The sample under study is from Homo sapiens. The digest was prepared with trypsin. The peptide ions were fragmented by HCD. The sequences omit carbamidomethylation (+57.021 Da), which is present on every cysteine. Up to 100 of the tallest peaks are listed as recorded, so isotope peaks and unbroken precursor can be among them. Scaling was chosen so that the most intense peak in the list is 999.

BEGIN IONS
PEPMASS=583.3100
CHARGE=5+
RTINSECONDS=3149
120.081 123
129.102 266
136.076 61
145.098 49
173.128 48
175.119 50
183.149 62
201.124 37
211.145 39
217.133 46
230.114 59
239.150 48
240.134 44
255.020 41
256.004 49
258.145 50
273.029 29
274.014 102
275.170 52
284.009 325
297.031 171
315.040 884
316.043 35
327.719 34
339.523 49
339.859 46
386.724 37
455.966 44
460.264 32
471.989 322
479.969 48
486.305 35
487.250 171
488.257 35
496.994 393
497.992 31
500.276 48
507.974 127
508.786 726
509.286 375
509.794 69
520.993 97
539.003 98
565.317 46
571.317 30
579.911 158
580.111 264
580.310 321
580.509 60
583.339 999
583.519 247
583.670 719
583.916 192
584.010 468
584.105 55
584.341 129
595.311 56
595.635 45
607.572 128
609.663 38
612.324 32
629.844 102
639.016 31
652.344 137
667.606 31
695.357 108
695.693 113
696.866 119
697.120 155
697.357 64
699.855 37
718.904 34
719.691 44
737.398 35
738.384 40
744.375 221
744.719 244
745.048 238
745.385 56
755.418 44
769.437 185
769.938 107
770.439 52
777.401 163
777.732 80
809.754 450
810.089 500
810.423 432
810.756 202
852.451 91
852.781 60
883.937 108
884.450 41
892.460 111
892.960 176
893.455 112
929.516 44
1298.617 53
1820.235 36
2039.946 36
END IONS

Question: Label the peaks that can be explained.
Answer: 175.119 [y1+ +R]; 386.724 [y6++]; 460.264 [y7++ +F]; 508.786 [y8++ +P]; 339.523 [y8+++]; 629.844 [y10++ +EI]; 652.344 [y15+++]; 695.357 [y16+++ +E]; 744.375 [y17+++ +F]; 777.401 [y18+++ +V]; 809.754 [y19+++ +P]; 852.451 [y20+++ +K]; 486.305 [b4+]; 892.460 [b14++]; 595.311 [b14+++]; 755.418 [y6-NH3+]; 500.276 [y8-NH3++]; 883.937 [b14-NH3++]; 579.911 [p-NH3^5]; 120.081 [imm. F]; 136.076 [imm. Y]; 339.859 [y8+++ iso1]; 509.286 [y8++ iso1]; 580.111 [p-NH3^5 iso1]; 580.310 [p-NH3^5 iso2]; 580.509 [p-NH3^5 iso3]; 695.693 [y16+++ iso1]; 777.732 [y18+++ iso1]; 810.089 [y19+++ iso1]; 810.423 [y19+++ iso2]; 810.756 [y19+++ iso3]; 852.781 [y20+++ iso1]; 892.960 [b14++ iso1]; 893.455 [b14++ iso2]

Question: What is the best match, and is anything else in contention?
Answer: KTQKPVFEERYTFEIPFLEAQRR (highly likely) / KQTKPVFEERYTFEIPFLEAQRR (less likely)
Two adjacent residues could be the other way round.